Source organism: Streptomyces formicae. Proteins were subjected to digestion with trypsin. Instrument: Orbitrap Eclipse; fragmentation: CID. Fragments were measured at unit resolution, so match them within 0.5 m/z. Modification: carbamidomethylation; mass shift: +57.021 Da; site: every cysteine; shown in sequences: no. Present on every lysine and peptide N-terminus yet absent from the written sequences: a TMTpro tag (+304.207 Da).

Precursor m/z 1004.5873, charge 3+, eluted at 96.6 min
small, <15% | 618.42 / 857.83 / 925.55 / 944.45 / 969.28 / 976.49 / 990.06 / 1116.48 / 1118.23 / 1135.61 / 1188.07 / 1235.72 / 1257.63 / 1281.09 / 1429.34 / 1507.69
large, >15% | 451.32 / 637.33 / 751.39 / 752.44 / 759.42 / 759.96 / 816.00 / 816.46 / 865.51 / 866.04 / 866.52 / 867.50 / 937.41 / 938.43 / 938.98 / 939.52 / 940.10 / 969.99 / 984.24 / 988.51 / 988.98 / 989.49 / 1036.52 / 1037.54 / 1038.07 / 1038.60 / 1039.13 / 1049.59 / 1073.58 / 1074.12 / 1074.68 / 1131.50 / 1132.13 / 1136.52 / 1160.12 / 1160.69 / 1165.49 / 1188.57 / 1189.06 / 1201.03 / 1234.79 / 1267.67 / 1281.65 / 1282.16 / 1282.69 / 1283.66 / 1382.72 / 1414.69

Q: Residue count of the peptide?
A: Residues: 21.

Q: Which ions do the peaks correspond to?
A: 451.32 = y(1) | 637.33 = y(2) | 751.39 = y(4) | 866.52 = y(5) | 937.41 = y(6) | 1036.52 = y(7) | 1135.61 = y(8) | 1282.69 = y(9) | 1049.59 = b(5) | 1234.79 = b(7) | 759.42 = b(10)^2 | 816.46 = b(11)^2 | 865.51 = b(12)^2 | 939.52 = b(13)^2 | 988.98 = b(14)^2 | 1038.60 = b(15)^2 | 1074.12 = b(16)^2 | 1131.50 = b(17)^2 | 1160.12 = b(18)^2 | 1188.57 = b(19)^2 | 1281.65 = b(20)^2 | 944.45 = y(15)-H2O^2 | 752.44 = y(4) isotope | 867.50 = y(5) isotope | 938.43 = y(6) isotope | 1037.54 = y(7) isotope | 1235.72 = b(7) isotope | 1283.66 = y(9) isotope

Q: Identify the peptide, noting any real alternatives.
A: KAVAAGQPADIVFVVADGGWK [confident]

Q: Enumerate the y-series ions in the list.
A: y1, y2, y4, y5, y6, y7, y8 and y9.

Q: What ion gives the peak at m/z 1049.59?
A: That's b(5) at m/z 1049.59, in other words the first 5 residues (KAVAA), charge 1+.

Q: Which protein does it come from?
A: O-phosphoserine sulfhydrylase (KY5_3048c, A0A291Q970), residues 272 to 292.

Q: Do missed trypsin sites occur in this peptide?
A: No cut occurred after K1, so the count is 1.